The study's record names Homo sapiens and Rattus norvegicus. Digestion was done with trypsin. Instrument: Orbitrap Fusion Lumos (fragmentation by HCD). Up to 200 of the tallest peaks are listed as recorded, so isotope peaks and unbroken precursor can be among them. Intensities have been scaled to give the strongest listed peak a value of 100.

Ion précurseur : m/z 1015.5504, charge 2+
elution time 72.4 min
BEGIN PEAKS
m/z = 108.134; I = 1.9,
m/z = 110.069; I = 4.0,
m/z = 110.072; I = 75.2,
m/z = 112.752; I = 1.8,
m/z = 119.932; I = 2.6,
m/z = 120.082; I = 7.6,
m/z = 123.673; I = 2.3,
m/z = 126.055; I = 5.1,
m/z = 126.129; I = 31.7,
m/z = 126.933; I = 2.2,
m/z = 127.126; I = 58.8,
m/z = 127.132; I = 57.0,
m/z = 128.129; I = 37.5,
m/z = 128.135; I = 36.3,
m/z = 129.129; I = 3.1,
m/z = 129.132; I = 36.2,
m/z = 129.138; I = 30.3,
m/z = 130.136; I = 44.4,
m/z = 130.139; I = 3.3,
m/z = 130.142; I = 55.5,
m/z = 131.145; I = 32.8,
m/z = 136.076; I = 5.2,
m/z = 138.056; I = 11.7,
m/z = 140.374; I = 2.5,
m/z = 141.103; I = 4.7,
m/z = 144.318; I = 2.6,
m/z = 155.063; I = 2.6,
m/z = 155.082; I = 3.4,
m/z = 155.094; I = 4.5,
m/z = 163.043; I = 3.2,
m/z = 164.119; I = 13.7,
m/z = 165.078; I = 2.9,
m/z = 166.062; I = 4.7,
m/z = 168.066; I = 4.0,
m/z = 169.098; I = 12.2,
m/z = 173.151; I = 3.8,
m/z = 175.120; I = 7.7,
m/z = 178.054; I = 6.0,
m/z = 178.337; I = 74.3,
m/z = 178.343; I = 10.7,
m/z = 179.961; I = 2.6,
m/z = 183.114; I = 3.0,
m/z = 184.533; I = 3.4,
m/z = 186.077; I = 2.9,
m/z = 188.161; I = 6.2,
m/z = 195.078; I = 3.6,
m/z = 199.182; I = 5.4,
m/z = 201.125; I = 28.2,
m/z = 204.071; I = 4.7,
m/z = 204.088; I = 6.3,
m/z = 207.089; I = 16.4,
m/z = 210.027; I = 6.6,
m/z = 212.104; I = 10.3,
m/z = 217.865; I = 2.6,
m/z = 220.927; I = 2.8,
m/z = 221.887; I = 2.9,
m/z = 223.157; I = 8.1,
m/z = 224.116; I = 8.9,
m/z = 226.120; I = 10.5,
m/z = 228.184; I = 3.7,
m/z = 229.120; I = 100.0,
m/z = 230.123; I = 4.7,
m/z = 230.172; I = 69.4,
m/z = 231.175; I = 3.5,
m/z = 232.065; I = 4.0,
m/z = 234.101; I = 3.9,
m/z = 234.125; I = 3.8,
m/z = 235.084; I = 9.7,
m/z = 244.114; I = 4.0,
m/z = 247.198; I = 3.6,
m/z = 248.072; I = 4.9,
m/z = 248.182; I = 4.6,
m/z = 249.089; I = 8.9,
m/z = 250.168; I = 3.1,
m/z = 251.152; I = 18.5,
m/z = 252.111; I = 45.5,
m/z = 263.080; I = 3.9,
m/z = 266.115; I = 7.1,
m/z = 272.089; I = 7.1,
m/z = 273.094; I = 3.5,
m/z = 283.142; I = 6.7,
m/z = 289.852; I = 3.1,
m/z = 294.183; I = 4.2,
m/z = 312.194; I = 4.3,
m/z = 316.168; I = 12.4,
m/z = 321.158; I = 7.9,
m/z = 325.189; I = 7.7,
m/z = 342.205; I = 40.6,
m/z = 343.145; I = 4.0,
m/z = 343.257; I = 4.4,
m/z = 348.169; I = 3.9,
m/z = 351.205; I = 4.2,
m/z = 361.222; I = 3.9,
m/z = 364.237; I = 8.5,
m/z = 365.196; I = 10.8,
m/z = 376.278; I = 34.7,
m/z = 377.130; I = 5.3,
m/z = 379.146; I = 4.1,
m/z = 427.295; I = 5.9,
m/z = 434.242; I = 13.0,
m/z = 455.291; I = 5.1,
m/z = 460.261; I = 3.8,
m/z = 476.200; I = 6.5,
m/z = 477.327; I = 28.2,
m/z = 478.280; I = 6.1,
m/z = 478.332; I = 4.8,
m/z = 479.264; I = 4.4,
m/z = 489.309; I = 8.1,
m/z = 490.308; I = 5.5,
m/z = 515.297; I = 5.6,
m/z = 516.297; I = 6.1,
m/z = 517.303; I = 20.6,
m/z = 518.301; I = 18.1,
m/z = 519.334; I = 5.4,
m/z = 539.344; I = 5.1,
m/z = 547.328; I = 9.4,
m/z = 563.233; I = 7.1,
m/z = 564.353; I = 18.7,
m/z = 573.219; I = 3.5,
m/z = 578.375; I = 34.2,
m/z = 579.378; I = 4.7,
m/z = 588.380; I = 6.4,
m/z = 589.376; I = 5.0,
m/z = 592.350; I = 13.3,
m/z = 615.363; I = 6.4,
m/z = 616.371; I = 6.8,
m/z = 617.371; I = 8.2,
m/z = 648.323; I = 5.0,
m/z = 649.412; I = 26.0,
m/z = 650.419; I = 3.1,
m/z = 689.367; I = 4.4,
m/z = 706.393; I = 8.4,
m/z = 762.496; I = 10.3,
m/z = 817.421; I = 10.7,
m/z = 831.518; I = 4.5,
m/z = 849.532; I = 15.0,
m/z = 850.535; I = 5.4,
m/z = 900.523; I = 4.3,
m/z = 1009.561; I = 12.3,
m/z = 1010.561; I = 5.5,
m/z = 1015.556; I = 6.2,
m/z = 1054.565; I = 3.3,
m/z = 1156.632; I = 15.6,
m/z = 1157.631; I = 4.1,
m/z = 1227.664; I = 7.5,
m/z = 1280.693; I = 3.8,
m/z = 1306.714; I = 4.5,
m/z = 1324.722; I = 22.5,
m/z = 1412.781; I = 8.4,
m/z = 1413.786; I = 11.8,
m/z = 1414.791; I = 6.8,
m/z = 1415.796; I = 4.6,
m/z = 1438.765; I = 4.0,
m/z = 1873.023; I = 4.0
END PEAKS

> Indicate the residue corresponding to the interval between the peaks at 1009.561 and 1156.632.
The match is phenylalanine (F): gap 147.071, residue mass 147.068.

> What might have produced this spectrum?
VELLHNPAFC(cam)SLATTK(tmt)
Confidence: 0.99

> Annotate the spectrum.
110.072 imm H, 120.082 imm F, 126.129 tag reporter, 127.126 tag reporter, 127.132 tag reporter, 128.129 tag reporter, 128.135 tag reporter, 129.129 tag reporter, 129.132 tag reporter, 129.138 tag reporter, 130.136 tag reporter, 130.139 tag reporter, 130.142 tag reporter, 131.145 tag reporter, 141.103 internal PA-28, 169.098 internal PA, 201.125 a2, 212.104 internal NP, 223.157 internal LH-28, 224.116 internal HN-28, 229.120 b2, 230.123 b2 isotope, 230.172 tag ion, 231.175 tag ion isotope, 248.072 internal C(cam)S, 251.152 internal LH, 252.111 internal HN, 283.142 internal NPA, 316.168 internal PAF, 342.205 b3, 364.237 internal LLH, 365.196 internal LHN, 376.278 y1, 379.146 internal AFC(cam), 427.295 a4, 455.291 b4, 476.200 internal PAFC(cam), 477.327 y2, 478.280 internal LLHN, 478.332 y2 isotope, 563.233 internal PAFC(cam)S, 564.353 a5, 578.375 y3, 579.378 y3 isotope, 592.350 b5, 649.412 y4, 650.419 y4 isotope, 689.367 b6-17, 706.393 b6, 762.496 y5, 831.518 y6-18, 849.532 y6, 850.535 y6 isotope, 1009.561 y7, 1010.561 y7 isotope, 1015.556 parent^2+, 1156.632 y8, 1157.631 y8 isotope, 1227.664 y9, 1306.714 y10-18, 1324.722 y10, 1438.765 y11